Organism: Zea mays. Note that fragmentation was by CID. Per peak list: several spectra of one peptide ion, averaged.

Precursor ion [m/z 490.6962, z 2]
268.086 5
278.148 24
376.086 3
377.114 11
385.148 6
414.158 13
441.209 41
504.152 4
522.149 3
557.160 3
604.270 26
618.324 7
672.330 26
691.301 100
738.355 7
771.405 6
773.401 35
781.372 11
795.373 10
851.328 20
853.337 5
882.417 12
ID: EC[Carbamidomethyl]SYYMK
Confidence: 99%
Other candidates: none close
Mods: carbamidomethylation on C2 | Formula: C42H61N9O14S2 | Calculated monoisotopic mass: 979.3779 Da | Explained intensity: 59% | Residues whose order the peaks leave open: M6-K7
Interpreted peaks:
mz,ion
278.148,y(2)
441.209,y(3)
604.270,y(4)
691.301,y(5)
851.328,y(6)
414.158,internal SYY